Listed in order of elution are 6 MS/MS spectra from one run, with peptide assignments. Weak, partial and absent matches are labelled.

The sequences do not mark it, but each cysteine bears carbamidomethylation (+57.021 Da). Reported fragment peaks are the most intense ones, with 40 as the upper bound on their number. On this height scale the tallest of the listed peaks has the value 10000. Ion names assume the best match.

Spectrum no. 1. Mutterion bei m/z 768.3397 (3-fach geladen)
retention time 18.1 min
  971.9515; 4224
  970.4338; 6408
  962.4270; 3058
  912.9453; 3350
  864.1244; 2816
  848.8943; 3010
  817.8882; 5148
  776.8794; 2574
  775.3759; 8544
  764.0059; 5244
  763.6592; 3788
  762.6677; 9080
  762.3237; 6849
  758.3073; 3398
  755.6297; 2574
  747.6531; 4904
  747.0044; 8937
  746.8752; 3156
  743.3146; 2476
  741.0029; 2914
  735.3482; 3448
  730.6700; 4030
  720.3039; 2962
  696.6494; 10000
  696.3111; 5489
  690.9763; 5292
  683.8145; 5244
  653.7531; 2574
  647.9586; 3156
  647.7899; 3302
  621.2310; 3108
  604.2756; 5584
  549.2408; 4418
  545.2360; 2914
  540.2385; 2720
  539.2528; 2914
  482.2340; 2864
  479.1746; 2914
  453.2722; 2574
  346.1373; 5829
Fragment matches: y7 = 735.3482 | y10++ = 549.2408 | y14++ = 746.8752 | y15++ = 775.3759 | y16++ = 848.8943 | y18++ = 970.4338 | b4 = 479.1746 | y10-H2O++ = 540.2385 | b3-H2O = 346.1373 | b10-H2O++ = 545.2360 | parent-CH4SO+++ = 747.0044 | parent-H2O+++ = 762.3237 | parent-NH3+++ = 762.6677
Proposed peptide: DTFDQM(ox)GKPAVSM(ox)QMNSQGAK
Confidence: probable, 85%

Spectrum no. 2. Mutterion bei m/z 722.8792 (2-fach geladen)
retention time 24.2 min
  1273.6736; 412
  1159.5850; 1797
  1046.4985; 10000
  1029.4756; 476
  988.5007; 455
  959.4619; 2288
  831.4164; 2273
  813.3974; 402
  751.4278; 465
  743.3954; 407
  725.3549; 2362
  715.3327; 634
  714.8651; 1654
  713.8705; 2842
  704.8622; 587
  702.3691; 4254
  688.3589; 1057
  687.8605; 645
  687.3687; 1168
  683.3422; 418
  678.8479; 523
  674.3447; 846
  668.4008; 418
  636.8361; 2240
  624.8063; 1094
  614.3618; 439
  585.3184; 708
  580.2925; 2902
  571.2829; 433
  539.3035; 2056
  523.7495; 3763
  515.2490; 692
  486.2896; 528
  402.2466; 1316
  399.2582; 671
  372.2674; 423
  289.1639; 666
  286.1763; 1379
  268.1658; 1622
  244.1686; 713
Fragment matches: y2 = 289.1639 | y3 = 402.2466 | y4 = 539.3035 | y5 = 702.3691 | y6 = 831.4164 | y7 = 959.4619 | y8 = 1046.4985 | y8++ = 523.7495 | y9 = 1159.5850 | y9++ = 580.2925 | y10++ = 636.8361 | y11++ = 687.3687 | b3 = 286.1763 | b4 = 399.2582 | b5 = 486.2896 | b6 = 614.3618 | b7 = 743.3954 | y6-H2O = 813.3974 | y8-NH3 = 1029.4756 | y8-NH3++ = 515.2490 | y9-H2O++ = 571.2829 | y11-NH3++ = 678.8479 | b3-H2O = 268.1658 | parent-H2O++ = 713.8705
Proposed peptide: ATLISQEYHLNR
Confidence: secure, 99%

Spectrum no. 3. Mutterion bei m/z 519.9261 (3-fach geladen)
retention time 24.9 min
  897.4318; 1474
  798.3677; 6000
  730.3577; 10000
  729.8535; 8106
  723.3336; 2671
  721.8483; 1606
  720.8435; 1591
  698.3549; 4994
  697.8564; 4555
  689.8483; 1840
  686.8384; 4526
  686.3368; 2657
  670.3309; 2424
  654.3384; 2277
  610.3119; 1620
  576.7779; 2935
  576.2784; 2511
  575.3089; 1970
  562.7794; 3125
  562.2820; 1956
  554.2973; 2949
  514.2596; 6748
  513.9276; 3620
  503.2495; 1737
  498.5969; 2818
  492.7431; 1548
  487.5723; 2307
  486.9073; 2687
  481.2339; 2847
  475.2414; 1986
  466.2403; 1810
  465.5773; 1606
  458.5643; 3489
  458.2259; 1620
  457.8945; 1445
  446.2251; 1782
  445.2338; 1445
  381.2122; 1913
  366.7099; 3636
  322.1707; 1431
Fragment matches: y4 = 554.2973 | y6 = 798.3677 | y7 = 897.4318 | y8++ = 492.7431 | y11++ = 686.3368 | y11+++ = 457.8945 | y12++ = 729.8535 | y12+++ = 486.9073 | b8++ = 445.2338 | b10++ = 576.2784 | y11-CH4SO++ = 654.3384 | y12-CH4SO++ = 697.8564 | y12-H2O++ = 720.8435 | b6-H2O++ = 322.1707 | parent-CH4SO+++ = 498.5969 | parent-H2O+++ = 513.9276 | parent-NH3+++ = 514.2596 | int(SHIH) = 475.2414 | y11+++ 13C = 458.2259 | b10++ 13C = 576.7779 | y12-CH4SO++ 13C = 698.3549 | y12++ 13C = 730.3577
Proposed peptide: VSHIHSVEDFIM(ox)K
Confidence: secure, 99%

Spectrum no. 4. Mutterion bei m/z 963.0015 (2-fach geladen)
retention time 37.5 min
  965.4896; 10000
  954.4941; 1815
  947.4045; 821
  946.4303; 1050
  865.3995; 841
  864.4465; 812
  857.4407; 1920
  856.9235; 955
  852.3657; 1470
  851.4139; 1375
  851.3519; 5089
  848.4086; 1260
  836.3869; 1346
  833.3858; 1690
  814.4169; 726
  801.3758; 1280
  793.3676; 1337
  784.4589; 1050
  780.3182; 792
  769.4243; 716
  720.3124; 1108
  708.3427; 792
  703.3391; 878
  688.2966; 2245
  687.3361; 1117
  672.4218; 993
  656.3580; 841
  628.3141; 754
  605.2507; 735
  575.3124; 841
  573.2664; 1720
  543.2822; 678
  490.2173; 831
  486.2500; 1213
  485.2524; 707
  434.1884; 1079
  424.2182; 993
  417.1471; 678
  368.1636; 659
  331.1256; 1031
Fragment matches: y3 = 485.2524 | y14++ = 856.9235 | b5 = 543.2822 | b6 = 656.3580 | b7 = 784.4589 | y14-NH3++ = 848.4086 | parent-NH3++ = 954.4941
Proposed peptide: VLSENIKDEELAVFYR
Confidence: probable, 90%

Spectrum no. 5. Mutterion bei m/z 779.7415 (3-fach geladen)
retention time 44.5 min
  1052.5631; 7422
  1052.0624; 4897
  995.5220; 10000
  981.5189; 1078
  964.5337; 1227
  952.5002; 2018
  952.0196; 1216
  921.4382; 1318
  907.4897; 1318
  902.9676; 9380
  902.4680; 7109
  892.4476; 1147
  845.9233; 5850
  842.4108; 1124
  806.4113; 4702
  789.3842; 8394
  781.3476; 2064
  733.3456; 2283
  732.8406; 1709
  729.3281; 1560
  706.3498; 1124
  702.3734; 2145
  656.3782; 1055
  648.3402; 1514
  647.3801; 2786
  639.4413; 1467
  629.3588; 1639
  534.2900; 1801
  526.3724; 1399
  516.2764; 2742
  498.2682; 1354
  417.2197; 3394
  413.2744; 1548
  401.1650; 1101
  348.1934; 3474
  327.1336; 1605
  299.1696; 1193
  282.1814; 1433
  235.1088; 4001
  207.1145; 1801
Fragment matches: y7 = 806.4113 | y8 = 921.4382 | y13++ = 732.8406 | y14++ = 789.3842 | y15++ = 845.9233 | y16++ = 902.4680 | y17++ = 952.0196 | y18++ = 995.5220 | y19++ = 1052.0624 | b2 = 235.1088 | b3 = 348.1934 | b5 = 534.2900 | b6 = 647.3801 | b4-H2O = 417.2197 | b5-H2O = 516.2764 | b6-H2O = 629.3588 | a2 = 207.1145 | int(LQG) = 299.1696 | int(DPST) = 401.1650 | int(ISVL) = 413.2744 | y13++ 13C = 733.3456 | y16++ 13C = 902.9676 | y19++ 13C = 1052.5631
Proposed peptide: SFISVLILQGMINDPSTDMKK
Confidence: probable, 90%

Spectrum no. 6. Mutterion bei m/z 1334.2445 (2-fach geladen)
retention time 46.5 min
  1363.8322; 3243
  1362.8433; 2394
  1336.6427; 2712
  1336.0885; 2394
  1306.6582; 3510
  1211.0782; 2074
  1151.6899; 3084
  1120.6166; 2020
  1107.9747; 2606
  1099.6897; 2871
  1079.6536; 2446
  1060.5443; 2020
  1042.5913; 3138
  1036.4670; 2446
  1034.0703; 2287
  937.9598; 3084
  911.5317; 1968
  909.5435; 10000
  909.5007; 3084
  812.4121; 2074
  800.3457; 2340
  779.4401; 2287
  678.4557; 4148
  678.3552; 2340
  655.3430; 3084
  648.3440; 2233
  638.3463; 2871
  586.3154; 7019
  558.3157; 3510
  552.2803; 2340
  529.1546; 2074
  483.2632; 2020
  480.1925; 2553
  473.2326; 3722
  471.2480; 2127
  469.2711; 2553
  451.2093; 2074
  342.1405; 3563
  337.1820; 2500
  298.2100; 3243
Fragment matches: b5 = 473.2326 | b6 = 586.3154 | b9 = 909.5435 | b11 = 1079.6536 | b14 = 1362.8433 | y5-NH3 = 558.3157 | y10-NH3 = 1060.5443 | b8-NH3 = 779.4401
Proposed peptide: LSQSGLPLIGLAIVPMPGANYLDISK
Confidence: uncertain, 60%

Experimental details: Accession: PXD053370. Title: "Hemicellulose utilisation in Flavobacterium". The origin of the sample is Flavobacterium sp. F52. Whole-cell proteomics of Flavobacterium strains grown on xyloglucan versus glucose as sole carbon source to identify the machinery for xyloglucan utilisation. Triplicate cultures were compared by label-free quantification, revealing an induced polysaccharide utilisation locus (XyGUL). Digested with trypsin. Mass spectrometer used: Orbitrap Fusion.